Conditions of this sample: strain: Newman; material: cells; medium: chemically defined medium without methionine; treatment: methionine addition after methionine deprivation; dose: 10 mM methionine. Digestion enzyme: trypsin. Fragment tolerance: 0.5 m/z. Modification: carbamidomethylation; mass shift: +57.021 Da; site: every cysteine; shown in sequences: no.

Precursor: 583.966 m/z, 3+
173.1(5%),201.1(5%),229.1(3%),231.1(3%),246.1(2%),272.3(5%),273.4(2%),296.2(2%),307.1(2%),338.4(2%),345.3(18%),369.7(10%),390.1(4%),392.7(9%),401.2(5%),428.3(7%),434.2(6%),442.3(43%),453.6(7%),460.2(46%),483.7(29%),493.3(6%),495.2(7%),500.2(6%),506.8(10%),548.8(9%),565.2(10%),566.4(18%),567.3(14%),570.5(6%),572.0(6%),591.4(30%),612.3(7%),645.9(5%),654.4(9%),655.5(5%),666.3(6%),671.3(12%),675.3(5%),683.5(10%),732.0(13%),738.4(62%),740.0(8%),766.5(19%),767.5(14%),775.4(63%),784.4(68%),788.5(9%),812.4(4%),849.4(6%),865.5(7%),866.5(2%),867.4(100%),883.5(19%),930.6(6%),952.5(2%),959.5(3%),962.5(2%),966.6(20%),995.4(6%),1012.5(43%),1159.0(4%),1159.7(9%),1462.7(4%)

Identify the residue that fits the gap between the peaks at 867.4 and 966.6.
The gap amounts to 99.2; the matching residue is valine (V) at residue mass 99.1.

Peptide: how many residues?
The peptide is 16 residues long.

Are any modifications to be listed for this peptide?
No reportable modification.

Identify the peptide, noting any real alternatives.
TVAEVGNIVEFMDGLR
P(correct): 99%
Close rivals: none found

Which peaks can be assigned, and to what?
y3 345.3; y4 460.2; y5 591.4; y5 2+ 296.2; y6 738.4; y6 2+ 369.7; y7 867.4; y7 2+ 434.2; y8 966.6; y8 2+ 483.7; y12 2+ 675.3; y13 2+ 740.0; y14 2+ 775.4; b2 201.1; b3 272.3; b4 401.2; b5 500.2; b7 671.3; b8 784.4; b8 2+ 392.7; b9 883.5; b9 2+ 442.3; b10 1012.5; b10 2+ 506.8; b11 1159.7; b12 2+ 645.9; b14 1462.7; b14 2+ 732.0; b15 2+ 788.5; y7-H2O 849.4; y12-H2O 2+ 666.3; b7-NH3 654.4; b9-H2O 865.5; b8-H2O or y14-H2O 2+ 766.5

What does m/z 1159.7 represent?
m/z: 1159.7 | Ion: b11 | Description: the first 11 residues (TVAEVGNIVEF), charge 1+

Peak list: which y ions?
y3, y4, y5, y6, y7, y8, y12, y13 and y14.